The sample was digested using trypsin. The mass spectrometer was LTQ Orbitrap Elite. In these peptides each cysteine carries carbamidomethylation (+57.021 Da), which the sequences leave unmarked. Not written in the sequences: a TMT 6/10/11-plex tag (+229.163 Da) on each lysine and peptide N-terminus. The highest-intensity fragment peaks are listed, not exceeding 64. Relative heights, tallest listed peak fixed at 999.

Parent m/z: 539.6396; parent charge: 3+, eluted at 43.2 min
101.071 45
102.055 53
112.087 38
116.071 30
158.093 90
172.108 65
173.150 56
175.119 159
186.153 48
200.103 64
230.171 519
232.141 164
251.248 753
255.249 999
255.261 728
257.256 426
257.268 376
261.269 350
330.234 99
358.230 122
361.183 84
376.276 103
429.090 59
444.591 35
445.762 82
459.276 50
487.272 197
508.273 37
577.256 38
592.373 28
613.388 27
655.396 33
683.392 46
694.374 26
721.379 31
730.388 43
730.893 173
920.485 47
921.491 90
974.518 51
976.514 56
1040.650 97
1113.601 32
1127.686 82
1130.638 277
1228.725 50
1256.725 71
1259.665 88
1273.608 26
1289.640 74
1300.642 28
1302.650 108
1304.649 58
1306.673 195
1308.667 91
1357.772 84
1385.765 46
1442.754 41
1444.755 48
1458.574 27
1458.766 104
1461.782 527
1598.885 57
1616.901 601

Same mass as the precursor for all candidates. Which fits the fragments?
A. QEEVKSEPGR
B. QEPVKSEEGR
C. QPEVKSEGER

Final answer: B, QEPVKSEEGR. Matches among the b and y ions: 7 for A, 13 for B and 9 for C.

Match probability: 99%
Fragment ions:
1616.90,prec
230.17,cleaved tag
1130.64,y8
487.27,b2
232.14,y2
175.12,y1
358.23,b1
330.23,a1
1040.65,b5
158.09,y1-NH3
1259.67,y9
361.18,y3
1357.77,a8
1127.69,b6
1256.73,b7
102.06,Imm-E
459.28,a2
1228.73,a7
1385.77,b8
683.39,b4
101.07,Imm-Q
577.26,y5
112.09,Imm-R-NH3
655.40,a4
1113.60,y8-NH3